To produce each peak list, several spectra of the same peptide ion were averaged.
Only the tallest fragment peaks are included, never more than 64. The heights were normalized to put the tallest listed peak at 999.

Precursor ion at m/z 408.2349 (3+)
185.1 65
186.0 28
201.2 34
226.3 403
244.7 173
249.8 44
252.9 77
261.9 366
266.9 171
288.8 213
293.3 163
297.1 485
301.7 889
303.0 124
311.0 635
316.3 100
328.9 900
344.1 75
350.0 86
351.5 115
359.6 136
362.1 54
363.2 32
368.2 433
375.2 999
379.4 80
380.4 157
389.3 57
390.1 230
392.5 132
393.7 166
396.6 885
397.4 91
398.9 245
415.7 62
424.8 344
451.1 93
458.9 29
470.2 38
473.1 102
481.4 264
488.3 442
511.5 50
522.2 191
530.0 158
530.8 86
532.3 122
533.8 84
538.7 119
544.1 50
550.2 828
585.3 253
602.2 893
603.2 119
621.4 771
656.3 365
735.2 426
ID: VHLTVANLNNK (prob. 0.99)
Chemical formula: C53H91N17O16
Theoretical neutral mass: 1221.6830 Da
Intensity explained: 53%
Bonds covered: 7 of 10
Protein match: N-succinylarginine dihydrolase (astB, P76216)
Residues: 125-135
Organism: Escherichia coli
Order not fixed by the main ion series: V1-L3
Ions assigned: 226.3 -> b4^2; 244.7 -> y4^2; 301.7 -> y5^2; 311.0 -> b6^2; 350.0 -> b3; 368.2 -> b7^2; 375.2 -> y3; 415.7 -> b8-H2O^2; 424.8 -> b8^2; 451.1 -> b4; 470.2 -> y4-H2O; 488.3 -> y4; 532.3 -> b5-H2O; 538.7 -> b10^2; 550.2 -> b5; 602.2 -> y5; 603.2 -> y5 13C; 621.4 -> b6; 735.2 -> b7

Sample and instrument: Sample species: Escherichia coli. Fragmentation method: CID. Fragments were measured at unit resolution, so match them within 0.5 m/z.